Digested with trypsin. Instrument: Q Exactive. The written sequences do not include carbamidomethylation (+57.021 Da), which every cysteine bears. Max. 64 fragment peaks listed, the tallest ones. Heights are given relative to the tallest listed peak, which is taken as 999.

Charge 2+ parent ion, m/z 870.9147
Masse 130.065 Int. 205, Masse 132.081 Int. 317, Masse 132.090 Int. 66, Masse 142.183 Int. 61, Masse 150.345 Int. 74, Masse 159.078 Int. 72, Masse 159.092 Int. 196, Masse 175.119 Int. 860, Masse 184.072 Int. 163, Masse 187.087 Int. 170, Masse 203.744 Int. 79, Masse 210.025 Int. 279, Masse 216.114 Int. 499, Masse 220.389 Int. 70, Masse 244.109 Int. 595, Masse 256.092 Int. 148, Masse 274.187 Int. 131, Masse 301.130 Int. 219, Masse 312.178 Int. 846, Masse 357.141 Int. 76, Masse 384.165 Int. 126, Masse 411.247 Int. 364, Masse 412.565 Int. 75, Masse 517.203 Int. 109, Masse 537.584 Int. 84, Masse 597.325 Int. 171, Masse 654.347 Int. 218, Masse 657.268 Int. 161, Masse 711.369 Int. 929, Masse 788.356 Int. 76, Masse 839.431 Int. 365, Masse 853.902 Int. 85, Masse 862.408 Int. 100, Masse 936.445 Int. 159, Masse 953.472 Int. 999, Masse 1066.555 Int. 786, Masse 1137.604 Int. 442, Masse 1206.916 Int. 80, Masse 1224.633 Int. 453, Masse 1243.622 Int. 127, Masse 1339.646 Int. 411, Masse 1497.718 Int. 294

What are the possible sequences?
GWGTDSALNQGGWVHR
Confidence: high

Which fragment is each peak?
159.078: int(GT) | 159.092: immonium W | 175.119: y1 | 216.114: a2 | 244.109: b2 | 301.130: b3 | 312.178: y2 | 384.165: b4-H2O | 411.247: y3 | 517.203: b5 | 597.325: y4 | 654.347: y5 | 657.268: b7-H2O | 711.369: y6 | 788.356: b8 | 839.431: y7 | 862.408: precursor-NH3^2 | 936.445: y8-NH3 | 953.472: y8 | 1066.555: y9 | 1137.604: y10 | 1224.633: y11 | 1339.646: y12 | 1497.718: y14

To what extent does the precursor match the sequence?
Theoretical m/z = 870.9137, thus error = +1.2 ppm.

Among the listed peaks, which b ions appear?
b2, b3, b5 and b8.